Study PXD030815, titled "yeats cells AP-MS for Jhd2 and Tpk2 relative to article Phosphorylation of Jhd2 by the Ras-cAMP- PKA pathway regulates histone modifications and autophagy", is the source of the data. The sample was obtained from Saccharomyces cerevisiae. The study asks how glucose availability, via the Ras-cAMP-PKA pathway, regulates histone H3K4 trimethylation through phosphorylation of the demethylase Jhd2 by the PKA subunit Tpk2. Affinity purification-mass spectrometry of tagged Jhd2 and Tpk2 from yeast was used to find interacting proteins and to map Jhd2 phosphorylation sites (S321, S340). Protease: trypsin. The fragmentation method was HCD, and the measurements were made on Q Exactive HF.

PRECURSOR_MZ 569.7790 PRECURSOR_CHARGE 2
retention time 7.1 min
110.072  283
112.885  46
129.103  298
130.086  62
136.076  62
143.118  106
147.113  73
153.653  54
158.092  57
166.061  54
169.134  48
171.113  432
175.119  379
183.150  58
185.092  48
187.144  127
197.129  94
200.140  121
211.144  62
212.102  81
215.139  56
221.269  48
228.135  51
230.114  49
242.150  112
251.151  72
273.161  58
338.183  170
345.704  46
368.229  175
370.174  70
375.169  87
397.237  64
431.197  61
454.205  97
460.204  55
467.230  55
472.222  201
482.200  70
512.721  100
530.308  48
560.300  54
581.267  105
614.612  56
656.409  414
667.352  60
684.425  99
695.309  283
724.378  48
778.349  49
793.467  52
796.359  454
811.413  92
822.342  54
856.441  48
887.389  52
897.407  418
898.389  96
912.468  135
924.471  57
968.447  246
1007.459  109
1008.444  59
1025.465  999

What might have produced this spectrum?
IGATTNNEYR, 99%

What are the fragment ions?
imm(Y) (136.076), a2 (143.118), y1-17 (158.092), b2 (171.113), y1 (175.119), internal GAT-18 (212.102), internal GAT (230.114), b3 (242.150), y2 (338.183), y4 (581.267), y5 (695.309), y6-18 (778.349), y6 (796.359), y7 (897.407), y8 (968.447), y9-18 (1007.459), y9-17 (1008.444), y9 (1025.465)

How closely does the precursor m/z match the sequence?
The error is +1.8 ppm relative to the theoretical m/z of 569.7780.

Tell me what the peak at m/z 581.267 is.
The identity of the m/z 581.267 peak is y4: the last 4 residues (NEYR), charge 1+.